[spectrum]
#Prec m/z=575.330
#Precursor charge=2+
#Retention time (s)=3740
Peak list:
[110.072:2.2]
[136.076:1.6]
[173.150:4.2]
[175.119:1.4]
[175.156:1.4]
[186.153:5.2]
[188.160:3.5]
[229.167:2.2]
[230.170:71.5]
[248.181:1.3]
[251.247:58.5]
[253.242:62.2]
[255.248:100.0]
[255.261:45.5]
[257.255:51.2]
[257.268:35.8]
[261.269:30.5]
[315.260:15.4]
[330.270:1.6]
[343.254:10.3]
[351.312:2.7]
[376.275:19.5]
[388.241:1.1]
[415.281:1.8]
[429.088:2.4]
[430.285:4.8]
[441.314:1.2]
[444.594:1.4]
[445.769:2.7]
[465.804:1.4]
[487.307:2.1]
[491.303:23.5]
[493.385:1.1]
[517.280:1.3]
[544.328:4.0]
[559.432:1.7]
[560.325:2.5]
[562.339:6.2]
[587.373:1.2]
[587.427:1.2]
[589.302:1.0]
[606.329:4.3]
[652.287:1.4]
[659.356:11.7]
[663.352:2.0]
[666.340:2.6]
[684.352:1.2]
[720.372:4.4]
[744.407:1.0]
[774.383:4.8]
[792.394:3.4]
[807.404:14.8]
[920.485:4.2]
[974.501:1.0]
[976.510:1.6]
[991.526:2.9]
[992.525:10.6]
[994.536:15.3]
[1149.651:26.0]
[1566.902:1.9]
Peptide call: (tmt)-ISGGN(deam)DK(tmt)
Estimated confidence: 0.99
Mods: a TMT 6/10/11-plex tag on the N-terminus, deamidation on N5 and a TMT 6/10/11-plex tag on K7
Elemental formula: C43[13C]8H86N10[15N]2O17
Matched intensity: 31%
Cleavages seen: 6 of 6
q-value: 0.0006
Neutral mass: 1148.645 Da
Peak annotations: intact tag = 230.170, a1+ = 315.260, b1+ = 343.254, y1+ = 376.275, b2+ = 430.285, b3+ = 487.307, y2+ = 491.303, b4+ = 544.328, y3-NH3+ = 589.302, y3+ = 606.329, b5+ = 659.356, y4+ = 663.352, y5+ = 720.372, b6+ = 774.383, y6+ = 807.404, prec+ = 1149.651

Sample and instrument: Sample species: Cyprinodon variegatus. Conditions of this sample: run type: fraction series; material: liver; sex: male; TMT mix: 5 ethinyl estradiol 100 ng/L pools and 5 solvent control (DMSO) pools; time: 7 days exposure. Protease: trypsin. Analysis was carried out on LTQ Orbitrap Elite.